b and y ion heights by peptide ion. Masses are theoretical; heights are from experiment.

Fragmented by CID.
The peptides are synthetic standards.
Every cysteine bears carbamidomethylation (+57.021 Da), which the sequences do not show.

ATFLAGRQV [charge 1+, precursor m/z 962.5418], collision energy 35
320.160 2 b3
433.245 6 b4
459.267 9 y4
504.282 13 b5
530.305 3 y5
561.303 6 b6
643.389 9 y6
717.404 100 b7
790.457 11 y7
845.463 43 b8
891.505 4 y8

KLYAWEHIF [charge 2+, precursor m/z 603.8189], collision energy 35
242.186 3 b2
279.170 10 y2
405.250 4 b3
416.229 7 y3
464.737 100 b7++
476.287 7 b4
483.229 1 y7++
521.279 94 b8++
545.272 6 y4
662.366 7 b5
731.351 6 y5
791.409 7 b6
802.388 9 y6
928.468 47 b7
965.452 20 y7
1041.552 5 b8
1078.536 16 y8

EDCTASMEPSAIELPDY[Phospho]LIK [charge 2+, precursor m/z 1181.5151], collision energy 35
373.281 1 y3
506.155 1 b4
577.192 2 b5
616.311 2 y4
627.823 5 y10++
664.224 2 b6
784.386 2 y13++
795.265 2 b7
828.390 47 y6
849.907 1 y14++
924.307 11 b8
941.474 30 y7
979.465 1 y17++
1021.360 1 b9
1059.480 9 y18++
1070.517 4 y8
1108.392 14 b10
1116.994 4 y19++
1254.638 1 y10
1292.513 10 b12
1341.670 5 y11
1421.556 11 b13
1438.723 100 y12
1534.640 32 b14
1567.766 13 y13
1698.806 6 y14
1785.838 9 y15
1856.875 1 y16

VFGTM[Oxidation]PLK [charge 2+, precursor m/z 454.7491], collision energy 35
147.113 2 y1
247.144 30 b2
304.166 2 b3
357.250 4 y3
405.213 8 b4
504.285 1 y4
552.249 2 b5
605.333 3 y5
662.354 100 y6
762.385 5 b7
809.423 9 y7

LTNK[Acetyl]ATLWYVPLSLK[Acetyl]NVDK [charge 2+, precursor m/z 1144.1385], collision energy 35
475.251 2 y4
499.287 2 b4
570.325 3 b5
645.357 2 y5
671.372 2 b6
758.441 2 y6
784.456 6 b7
845.473 7 y7
958.557 2 y8
970.536 9 b8
980.051 2 y16++
1013.572 1 b17++
1037.073 4 y17++
1055.609 100 y9
1071.086 3 b18++
1087.596 2 y18++
1133.599 6 b9
1154.678 24 y10
1232.667 24 b10
1317.741 41 y11
1442.804 3 b12
1503.821 45 y12
1529.836 2 b13
1616.905 6 y13
1717.952 9 y14
1788.990 3 y15
1813.026 2 b15

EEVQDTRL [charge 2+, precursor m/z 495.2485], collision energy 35
259.092 10 b2
288.203 29 y2
316.672 19 y5++
358.161 10 b3
366.206 56 y6++
389.251 48 y3
429.701 21 b7++
430.727 4 y7++
486.219 100 b4
504.278 92 y4
601.246 7 b5
632.336 57 y5
702.294 1 b6
731.405 22 y6
858.395 1 b7

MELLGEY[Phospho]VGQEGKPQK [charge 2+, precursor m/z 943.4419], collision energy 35
275.171 1 y2
372.224 53 y3
374.174 25 b3
436.235 2 y8++
485.769 2 y9++
487.258 7 b4
500.319 11 y4
544.280 5 b5
557.341 30 y5
607.284 6 y10++
671.806 4 y11++
673.323 9 b6
686.383 31 y6
700.316 49 y12++
756.858 40 y13++
757.833 13 b13++
806.360 3 b14++
813.400 85 y14++
814.442 17 y7
870.389 13 b15++
871.463 100 y8
877.922 5 y15++
916.352 41 b7
970.532 69 y9
1015.421 36 b8
1072.442 14 b9
1200.501 21 b10
1213.561 62 y10
1329.543 33 b11
1342.604 14 y11
1386.565 9 b12
1399.625 99 y12
1512.709 12 y13
1514.660 54 b13
1611.712 2 b14
1625.793 3 y14
1739.771 3 b15

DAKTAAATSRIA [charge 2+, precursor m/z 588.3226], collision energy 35
203.139 4 y2
279.648 3 b6++
315.166 16 b3
359.240 3 y3
365.690 3 b8++
380.719 9 y8++
409.206 2 b9++
416.214 30 b4
446.272 6 y4
487.251 82 b5
495.291 54 y10++
530.809 66 y11++
543.799 100 b11++
547.320 24 y5
558.288 44 b6
618.357 30 y6
629.325 7 b7
689.394 59 y7
730.373 5 b8
760.431 75 y8
817.405 3 b9
861.479 83 y9
973.506 7 b10
989.574 6 y10

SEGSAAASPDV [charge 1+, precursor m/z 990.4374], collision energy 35
330.166 18 y3
417.198 20 y4
488.235 4 y5
503.210 11 b6
559.272 7 y6
574.247 32 b7
630.309 9 y7
661.279 100 b8
774.363 9 y9
873.358 43 b10

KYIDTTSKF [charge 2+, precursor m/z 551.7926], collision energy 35
166.086 9 y1
292.166 12 b2
294.181 13 y2
361.690 1 b6++
381.213 9 y3
405.250 37 b3
406.213 9 y7++
469.253 34 b8++
482.261 9 y4
487.745 3 y8++
520.277 65 b4
583.309 58 y5
621.324 9 b5
698.336 40 y6
722.372 19 b6
809.404 70 b7
811.420 65 y7
937.499 35 b8
974.483 100 y8